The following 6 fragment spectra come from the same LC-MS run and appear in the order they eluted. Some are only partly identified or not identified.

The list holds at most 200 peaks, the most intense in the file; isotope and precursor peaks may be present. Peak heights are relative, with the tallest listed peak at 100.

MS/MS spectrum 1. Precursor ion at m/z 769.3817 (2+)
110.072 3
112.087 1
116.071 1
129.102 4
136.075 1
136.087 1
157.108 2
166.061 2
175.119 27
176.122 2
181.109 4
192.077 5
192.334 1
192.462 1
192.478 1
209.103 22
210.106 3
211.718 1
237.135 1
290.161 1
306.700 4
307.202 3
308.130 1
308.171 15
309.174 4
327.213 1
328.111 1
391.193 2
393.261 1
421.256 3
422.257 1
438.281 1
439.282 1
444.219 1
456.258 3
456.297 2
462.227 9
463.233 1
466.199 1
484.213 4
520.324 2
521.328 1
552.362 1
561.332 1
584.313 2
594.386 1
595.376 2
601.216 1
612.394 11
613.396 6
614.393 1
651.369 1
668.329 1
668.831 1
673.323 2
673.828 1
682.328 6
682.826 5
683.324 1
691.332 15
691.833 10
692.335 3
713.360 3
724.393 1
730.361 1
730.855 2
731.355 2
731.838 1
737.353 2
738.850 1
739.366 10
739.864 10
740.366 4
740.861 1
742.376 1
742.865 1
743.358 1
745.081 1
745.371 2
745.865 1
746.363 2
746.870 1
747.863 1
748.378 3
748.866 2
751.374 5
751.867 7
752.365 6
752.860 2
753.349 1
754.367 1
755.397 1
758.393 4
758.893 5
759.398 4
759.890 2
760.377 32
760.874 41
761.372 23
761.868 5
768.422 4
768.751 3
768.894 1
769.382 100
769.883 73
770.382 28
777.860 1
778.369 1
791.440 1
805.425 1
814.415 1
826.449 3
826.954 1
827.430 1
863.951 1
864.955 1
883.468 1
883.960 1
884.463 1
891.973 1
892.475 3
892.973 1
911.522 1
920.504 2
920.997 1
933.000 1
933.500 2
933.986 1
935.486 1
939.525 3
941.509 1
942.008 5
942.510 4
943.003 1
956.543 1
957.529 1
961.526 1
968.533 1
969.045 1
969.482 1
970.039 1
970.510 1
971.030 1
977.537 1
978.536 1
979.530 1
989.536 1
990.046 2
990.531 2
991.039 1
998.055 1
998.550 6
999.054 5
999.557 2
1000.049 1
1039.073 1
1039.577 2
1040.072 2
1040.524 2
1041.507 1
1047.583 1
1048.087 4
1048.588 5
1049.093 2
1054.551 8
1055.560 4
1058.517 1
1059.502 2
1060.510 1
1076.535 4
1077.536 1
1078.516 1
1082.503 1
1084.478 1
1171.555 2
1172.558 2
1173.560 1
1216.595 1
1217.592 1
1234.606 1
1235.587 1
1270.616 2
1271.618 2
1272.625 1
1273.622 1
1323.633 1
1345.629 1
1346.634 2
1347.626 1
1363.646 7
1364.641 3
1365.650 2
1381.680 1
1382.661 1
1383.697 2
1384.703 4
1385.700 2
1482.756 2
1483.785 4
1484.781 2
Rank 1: RVAEQELLDASER with a sodium ion in place of a proton (+21.982 Da); the site is not settled (90%)
Explained peaks:
m/z 175.119: y1
m/z 391.193: y3
m/z 462.227: y4
m/z 1082.503: y9
m/z 691.332: y12 2+
m/z 327.213: b3
m/z 456.258: b4
m/z 584.313: b5
m/z 713.360: b6
m/z 826.449: b7
m/z 939.525: b8
m/z 1076.535: b9
m/z 1234.606: b11
m/z 1363.646: b12
m/z 682.328: b12 2+
m/z 157.108: y1-H2O
m/z 444.219: y4-H2O
m/z 1058.517: b9-H2O
m/z 1059.502: b9-NH3
m/z 1216.595: b11-H2O
m/z 1345.629: b12-H2O
m/z 1346.634: b12-NH3
m/z 673.323: b12-H2O 2+
m/z 760.377: p-H2O 2+
m/z 760.874: p-NH3 2+
m/z 769.382: p 2+
m/z 112.087: immonium R-NH3
m/z 176.122: y1 M+1
m/z 463.233: y4 M+1
m/z 673.828: b12-H2O 2+ M+1
m/z 682.826: b12 2+ M+1
m/z 683.324: b12 2+ M+2
m/z 691.833: y12 2+ M+1
m/z 692.335: y12 2+ M+2
m/z 761.372: p-NH3 2+ M+1
m/z 761.868: p-NH3 2+ M+2
m/z 769.883: p 2+ M+1
m/z 770.382: p 2+ M+2
m/z 1060.510: b9-NH3 M+1
m/z 1077.536: b9 M+1
m/z 1217.592: b11-H2O M+1
m/z 1347.626: b12-NH3 M+1
m/z 1364.641: b12 M+1
m/z 1365.650: b12 M+2

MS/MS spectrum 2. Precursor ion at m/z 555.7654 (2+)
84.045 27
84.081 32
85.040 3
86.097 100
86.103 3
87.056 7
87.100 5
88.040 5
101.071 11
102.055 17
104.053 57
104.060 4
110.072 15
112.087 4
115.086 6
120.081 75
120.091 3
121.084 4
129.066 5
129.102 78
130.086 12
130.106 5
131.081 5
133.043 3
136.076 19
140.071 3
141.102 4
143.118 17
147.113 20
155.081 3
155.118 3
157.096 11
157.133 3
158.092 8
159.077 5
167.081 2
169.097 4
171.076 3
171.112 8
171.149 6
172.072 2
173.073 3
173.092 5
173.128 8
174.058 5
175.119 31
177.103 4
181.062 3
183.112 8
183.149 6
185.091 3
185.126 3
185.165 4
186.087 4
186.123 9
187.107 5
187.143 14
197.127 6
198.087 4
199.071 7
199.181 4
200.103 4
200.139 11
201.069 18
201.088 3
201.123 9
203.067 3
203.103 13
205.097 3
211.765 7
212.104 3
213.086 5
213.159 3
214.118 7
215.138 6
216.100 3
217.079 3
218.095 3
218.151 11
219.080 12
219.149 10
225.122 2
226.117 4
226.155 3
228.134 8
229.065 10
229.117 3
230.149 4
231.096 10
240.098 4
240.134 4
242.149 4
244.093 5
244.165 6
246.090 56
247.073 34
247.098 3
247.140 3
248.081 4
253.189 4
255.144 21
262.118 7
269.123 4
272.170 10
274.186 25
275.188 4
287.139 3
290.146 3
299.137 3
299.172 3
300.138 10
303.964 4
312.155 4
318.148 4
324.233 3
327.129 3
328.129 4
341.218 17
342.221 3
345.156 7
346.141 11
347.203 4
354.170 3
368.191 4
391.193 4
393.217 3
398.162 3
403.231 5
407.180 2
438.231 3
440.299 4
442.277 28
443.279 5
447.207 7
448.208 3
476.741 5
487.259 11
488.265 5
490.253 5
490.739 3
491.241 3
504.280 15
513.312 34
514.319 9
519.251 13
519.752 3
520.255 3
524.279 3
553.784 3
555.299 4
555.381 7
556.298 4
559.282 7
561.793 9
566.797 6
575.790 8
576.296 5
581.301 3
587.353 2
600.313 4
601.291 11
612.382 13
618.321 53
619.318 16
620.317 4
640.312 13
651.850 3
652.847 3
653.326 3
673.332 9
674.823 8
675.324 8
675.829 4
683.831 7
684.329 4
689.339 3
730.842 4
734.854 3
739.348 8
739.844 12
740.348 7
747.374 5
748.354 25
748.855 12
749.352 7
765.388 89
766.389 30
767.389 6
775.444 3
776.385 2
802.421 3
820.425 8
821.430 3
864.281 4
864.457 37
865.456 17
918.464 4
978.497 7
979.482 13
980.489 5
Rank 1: MN(+0.98)VFNTEVR (98%)
Modified residues: deamidation on N2
Share of listed intensity explained: 35%
Bond coverage: 8 of 8
Explained peaks:
m/z 175.119: y1
m/z 274.186: y2
m/z 403.231: y3
m/z 504.280: y4
m/z 618.321: y5
m/z 765.388: y6
m/z 864.457: y7
m/z 979.482: y8
m/z 247.073: b2
m/z 346.141: b3
m/z 158.092: y1-NH3
m/z 600.313: y5-H2O
m/z 601.291: y5-NH3
m/z 747.374: y6-H2O
m/z 748.354: y6-NH3
m/z 229.065: b2-H2O
m/z 328.129: b3-H2O
m/z 219.080: a2
m/z 318.148: a3
m/z 84.045: immonium E-H2O
m/z 87.056: immonium N
m/z 102.055: immonium E
m/z 104.053: immonium M
m/z 112.087: immonium R-NH3
m/z 120.081: immonium F
m/z 121.084: immonium F M+1
m/z 275.188: y2 M+1
m/z 619.318: y5 M+1
m/z 620.317: y5 M+2
m/z 749.352: y6-NH3 M+1
m/z 766.389: y6 M+1
m/z 767.389: y6 M+2
m/z 865.456: y7 M+1
m/z 980.489: y8 M+1

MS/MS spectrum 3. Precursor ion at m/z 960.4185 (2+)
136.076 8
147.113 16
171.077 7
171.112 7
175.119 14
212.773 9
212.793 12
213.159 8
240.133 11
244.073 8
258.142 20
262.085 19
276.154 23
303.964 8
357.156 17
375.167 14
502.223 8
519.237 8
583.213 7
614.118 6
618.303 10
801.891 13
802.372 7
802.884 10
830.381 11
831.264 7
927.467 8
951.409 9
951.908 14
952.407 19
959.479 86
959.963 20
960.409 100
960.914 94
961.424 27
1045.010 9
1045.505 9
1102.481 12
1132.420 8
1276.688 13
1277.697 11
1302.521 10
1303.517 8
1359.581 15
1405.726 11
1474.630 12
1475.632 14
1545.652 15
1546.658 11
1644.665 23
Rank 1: C(+57.02)TLADDAAYEVAVQDEK with a sodium ion in place of a proton (+21.982 Da) (unlocalised) (90%)
Explained peaks:
m/z 147.113: y1
m/z 276.154: y2
m/z 519.237: y4
m/z 618.303: y5
m/z 1359.581: y12
m/z 1474.630: y13
m/z 1545.652: y14
m/z 262.085: b2
m/z 375.167: b3
m/z 1132.420: b10
m/z 1302.521: b12
m/z 1644.665: b15
m/z 258.142: y2-H2O
m/z 502.223: y4-NH3
m/z 244.073: b2-H2O
m/z 357.156: b3-H2O
m/z 951.409: p-H2O 2+
m/z 951.908: p-NH3 2+
m/z 960.409: p 2+
m/z 171.112: int VA
m/z 136.076: immonium Y
m/z 952.407: p-NH3 2+ M+1
m/z 960.914: p 2+ M+1
m/z 1303.517: b12 M+1
m/z 1475.632: y13 M+1
m/z 1546.658: y14 M+1

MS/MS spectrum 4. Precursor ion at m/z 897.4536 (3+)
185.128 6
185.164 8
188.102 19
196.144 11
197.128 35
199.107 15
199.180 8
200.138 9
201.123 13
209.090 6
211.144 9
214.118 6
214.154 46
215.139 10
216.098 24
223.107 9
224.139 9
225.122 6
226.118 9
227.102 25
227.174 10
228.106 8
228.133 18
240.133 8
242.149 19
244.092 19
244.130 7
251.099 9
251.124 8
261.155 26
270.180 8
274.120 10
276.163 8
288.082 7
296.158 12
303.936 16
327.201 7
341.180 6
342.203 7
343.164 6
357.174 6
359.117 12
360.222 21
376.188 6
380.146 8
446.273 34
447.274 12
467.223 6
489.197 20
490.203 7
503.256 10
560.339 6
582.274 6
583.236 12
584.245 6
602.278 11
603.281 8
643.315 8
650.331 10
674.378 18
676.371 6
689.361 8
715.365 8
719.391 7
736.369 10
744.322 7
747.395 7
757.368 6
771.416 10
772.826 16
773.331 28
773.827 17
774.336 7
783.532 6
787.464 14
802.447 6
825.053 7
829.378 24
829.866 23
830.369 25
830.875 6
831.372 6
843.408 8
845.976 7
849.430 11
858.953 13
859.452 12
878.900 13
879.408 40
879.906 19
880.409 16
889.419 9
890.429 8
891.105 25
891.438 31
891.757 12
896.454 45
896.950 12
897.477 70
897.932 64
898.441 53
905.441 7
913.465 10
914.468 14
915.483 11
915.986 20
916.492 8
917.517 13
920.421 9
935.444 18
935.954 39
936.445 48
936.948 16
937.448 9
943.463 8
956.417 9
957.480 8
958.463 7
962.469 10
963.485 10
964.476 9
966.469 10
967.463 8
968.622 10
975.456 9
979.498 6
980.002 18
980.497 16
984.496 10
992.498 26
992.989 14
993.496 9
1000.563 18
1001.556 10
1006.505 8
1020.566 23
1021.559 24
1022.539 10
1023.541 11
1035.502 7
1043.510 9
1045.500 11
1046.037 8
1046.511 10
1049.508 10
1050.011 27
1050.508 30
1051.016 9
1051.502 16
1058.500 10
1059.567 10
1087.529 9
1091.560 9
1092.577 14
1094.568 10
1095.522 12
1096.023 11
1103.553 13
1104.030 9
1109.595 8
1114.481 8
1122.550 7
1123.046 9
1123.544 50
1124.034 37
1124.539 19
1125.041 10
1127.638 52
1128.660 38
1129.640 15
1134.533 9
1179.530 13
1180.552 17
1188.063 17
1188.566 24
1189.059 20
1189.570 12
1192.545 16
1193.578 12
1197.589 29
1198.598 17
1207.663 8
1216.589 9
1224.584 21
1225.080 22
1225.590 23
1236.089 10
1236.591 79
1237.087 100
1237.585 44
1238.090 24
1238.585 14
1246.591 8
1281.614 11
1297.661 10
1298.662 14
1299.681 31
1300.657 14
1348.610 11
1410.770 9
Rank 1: QIAGDDMEIC(+57.02)ADELKNVLNTVVNK via the M+1 peak (80%)
Explained peaks:
m/z 261.155: y2
m/z 360.222: y3
m/z 560.339: y5
m/z 674.378: y6
m/z 787.464: y7
m/z 1000.563: y9
m/z 1128.660: y10
m/z 858.953: y15 2+
m/z 915.483: y16 2+
m/z 980.002: y17 2+
m/z 1224.584: y22 2+
m/z 242.149: b2
m/z 244.130: y2-NH3
m/z 1180.552: y21-NH3 2+
m/z 224.139: b2-H2O
m/z 225.122: b2-NH3
m/z 296.158: b3-NH3
m/z 467.223: b5-H2O
m/z 583.236: b6-NH3
m/z 214.154: a2
m/z 891.105: p-H2O 3+
m/z 859.452: y15 2+ M+1
m/z 891.438: p-H2O 3+ M+1
m/z 915.986: y16 2+ M+1
m/z 916.492: y16 2+ M+2
m/z 980.497: y17 2+ M+1
m/z 1225.080: y22 2+ M+1
m/z 1225.590: y22 2+ M+2

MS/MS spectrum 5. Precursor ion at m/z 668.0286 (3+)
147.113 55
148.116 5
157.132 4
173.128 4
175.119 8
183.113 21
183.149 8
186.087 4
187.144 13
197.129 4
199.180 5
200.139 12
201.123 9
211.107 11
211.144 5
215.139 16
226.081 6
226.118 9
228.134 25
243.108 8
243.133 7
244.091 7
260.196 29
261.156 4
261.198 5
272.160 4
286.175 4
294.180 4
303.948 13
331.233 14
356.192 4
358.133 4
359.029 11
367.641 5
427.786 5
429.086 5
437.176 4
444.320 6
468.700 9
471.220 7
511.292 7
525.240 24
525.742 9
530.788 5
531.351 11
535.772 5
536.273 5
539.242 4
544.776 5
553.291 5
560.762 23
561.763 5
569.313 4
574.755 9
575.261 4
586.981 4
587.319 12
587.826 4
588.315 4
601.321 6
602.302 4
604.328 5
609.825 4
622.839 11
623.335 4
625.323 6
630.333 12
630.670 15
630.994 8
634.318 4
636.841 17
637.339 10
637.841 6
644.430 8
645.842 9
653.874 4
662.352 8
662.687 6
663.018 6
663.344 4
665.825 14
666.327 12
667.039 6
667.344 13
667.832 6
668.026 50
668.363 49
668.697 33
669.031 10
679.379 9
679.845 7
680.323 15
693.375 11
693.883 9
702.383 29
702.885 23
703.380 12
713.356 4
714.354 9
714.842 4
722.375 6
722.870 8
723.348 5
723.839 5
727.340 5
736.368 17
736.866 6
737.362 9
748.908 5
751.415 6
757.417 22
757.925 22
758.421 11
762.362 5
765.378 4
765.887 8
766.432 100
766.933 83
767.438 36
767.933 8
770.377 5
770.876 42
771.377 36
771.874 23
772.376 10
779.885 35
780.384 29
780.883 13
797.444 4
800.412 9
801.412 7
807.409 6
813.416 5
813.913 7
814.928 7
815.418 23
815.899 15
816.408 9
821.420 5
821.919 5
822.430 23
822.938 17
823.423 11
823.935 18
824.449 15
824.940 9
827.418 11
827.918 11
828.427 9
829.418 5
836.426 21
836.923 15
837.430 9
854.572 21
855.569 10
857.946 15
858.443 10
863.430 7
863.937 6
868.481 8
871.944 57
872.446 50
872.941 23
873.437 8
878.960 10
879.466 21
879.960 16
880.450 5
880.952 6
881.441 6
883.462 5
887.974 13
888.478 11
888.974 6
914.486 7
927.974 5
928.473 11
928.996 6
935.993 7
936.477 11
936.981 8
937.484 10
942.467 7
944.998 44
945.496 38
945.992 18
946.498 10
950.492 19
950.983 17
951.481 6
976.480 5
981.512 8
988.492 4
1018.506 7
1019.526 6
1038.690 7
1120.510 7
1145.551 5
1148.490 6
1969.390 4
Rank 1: none found

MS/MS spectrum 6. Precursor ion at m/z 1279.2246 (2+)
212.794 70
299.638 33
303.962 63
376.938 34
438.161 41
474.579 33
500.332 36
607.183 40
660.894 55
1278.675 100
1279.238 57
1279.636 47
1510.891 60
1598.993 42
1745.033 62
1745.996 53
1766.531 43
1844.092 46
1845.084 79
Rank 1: unassigned

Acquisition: The sample originates from Mus musculus. The proteins were cleaved with trypsin. Recorded with HCD fragmentation (instrument: Q Exactive HF).